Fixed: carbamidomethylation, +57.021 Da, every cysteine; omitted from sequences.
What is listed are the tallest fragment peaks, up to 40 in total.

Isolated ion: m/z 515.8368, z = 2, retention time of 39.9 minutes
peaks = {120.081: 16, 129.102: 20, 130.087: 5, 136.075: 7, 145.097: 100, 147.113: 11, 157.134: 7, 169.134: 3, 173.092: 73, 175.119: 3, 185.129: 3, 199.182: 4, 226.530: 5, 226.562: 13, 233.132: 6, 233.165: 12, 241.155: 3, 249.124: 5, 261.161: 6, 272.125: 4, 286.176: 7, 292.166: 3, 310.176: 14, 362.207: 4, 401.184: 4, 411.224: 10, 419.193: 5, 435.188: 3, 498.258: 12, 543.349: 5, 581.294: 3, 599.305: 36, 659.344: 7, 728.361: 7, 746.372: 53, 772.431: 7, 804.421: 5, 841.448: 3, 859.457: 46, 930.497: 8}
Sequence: KFIVPTVVK
Match confidence: 90%
Alternative assignments: none found
Calculated monoisotopic mass: 1029.6587 Da | Precursor mass error: +0.4 ppm | Backbone bonds with an ion: 2 of 8 | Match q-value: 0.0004 | Measured neutral mass: 1029.659 Da | Residues whose order the peaks leave open: K1-V4, P5-V8
Fragment ions:
* 120.081 = immonium F
* 129.102 = y1-18
* 130.087 = y1-17
* 147.113 = y1
* 543.349 = y5
Probably mixed in: TALFTSTYK/2 at m/z 516.27, with b2 173.092, b3 286.176, y2 310.176, y3 411.224, y4 498.258, y5 599.305, y6 746.372, y7 859.457, y8 930.497

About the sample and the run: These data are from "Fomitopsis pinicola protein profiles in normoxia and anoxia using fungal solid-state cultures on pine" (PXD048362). The sample was sourced from Fomitopsis pinicola. Digestion: trypsin. Measured on Orbitrap Exploris 480.